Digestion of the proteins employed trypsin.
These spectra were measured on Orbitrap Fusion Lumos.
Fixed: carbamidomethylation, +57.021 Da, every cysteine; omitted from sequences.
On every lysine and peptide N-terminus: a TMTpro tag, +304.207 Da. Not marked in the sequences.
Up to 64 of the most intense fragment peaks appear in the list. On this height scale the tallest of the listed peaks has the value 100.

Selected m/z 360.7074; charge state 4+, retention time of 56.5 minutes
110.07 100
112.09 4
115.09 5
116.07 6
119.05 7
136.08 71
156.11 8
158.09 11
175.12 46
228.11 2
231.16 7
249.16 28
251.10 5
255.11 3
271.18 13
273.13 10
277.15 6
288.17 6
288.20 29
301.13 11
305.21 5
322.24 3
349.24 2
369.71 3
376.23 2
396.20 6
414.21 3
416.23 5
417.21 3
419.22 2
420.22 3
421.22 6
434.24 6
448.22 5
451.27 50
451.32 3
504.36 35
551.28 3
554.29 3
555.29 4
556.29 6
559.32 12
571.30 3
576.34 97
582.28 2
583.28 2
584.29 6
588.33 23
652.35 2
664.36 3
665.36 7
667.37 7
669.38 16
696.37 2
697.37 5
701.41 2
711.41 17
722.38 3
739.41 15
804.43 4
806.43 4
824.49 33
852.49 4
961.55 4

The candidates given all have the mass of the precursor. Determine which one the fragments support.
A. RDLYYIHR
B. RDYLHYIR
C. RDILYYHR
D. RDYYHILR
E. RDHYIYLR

Best fit: B
Number of matched b and y ions: 5 for A, 9 for B, 3 for C, 6 for D and 5 for E.

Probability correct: 0.99
Fragment ions: 175.12 -> y1 +R, 288.20 -> y2 +I, 451.27 -> y3 +Y, 588.33 -> y4 +H, 701.41 -> y5 +L, 231.16 -> b1^2 +R, 576.34 -> b2 +D, 739.41 -> b3 +Y, 852.49 -> b4 +L, 158.09 -> y1-NH3, 271.18 -> y2-NH3, 434.24 -> y3-NH3, 571.30 -> y4-NH3, 559.32 -> b2-NH3, 722.38 -> b3-NH3, 711.41 -> a3, 824.49 -> a4, 249.16 -> internal-YL-CO, 273.13 -> internal-HY-CO, 277.15 -> internal-YL, 301.13 -> internal-HY, 414.21 -> internal-YLH, 110.07 -> imm(H), 112.09 -> imm(R-NH3), 136.08 -> imm(Y), 305.21 -> cleaved tag